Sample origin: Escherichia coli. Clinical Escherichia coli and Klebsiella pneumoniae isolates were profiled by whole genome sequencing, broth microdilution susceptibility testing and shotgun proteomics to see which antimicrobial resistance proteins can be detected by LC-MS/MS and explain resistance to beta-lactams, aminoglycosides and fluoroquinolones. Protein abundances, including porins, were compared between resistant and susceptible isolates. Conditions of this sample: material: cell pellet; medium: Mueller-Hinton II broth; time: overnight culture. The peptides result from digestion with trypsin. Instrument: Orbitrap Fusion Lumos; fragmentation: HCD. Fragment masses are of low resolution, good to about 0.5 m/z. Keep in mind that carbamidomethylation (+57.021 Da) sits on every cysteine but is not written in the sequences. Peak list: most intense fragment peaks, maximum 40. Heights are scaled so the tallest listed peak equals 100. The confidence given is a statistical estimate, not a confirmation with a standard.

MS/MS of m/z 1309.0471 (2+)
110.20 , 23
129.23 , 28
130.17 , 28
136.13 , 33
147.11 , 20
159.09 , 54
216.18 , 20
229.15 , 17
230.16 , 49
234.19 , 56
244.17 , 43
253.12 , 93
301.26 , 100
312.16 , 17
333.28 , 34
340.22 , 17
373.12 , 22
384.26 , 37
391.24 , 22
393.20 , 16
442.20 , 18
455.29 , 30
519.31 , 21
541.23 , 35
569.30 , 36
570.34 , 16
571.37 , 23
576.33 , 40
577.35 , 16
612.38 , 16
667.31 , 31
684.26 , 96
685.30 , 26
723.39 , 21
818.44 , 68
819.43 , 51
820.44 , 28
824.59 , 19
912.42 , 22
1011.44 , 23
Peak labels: y1 +K = 147.11; y2 +S = 234.19; y3 +V = 333.28; y4 +W = 519.31; y5 +G = 576.33; y6 +F = 723.39; y7 +T = 824.59; b2 +ND = 230.16; b3 +A = 301.26; b5 +MH = 569.30; b6 +D = 684.26; b8 +PM = 912.42; b9 +V = 1011.44; y1-H2O = 129.23; y2-H2O = 216.18; b6-NH3 = 667.31; a5 = 541.23; immonium H = 110.20; immonium Y = 136.13; immonium W = 159.09; b5 isotope = 570.34; y5 isotope = 577.35; b6 isotope = 685.30
Best match: NDAMHDPMVNESYCETFGWVSK (0.99)
Modifications: only the fixed ones
Error: +2.9 ppm
Share of listed intensity explained: 60%
Bond coverage: 13 of 21
Measured neutral mass: 2616.080 Da
Stretches of unproven order: N1-D2, M4-H5, P7-M8, N10-E15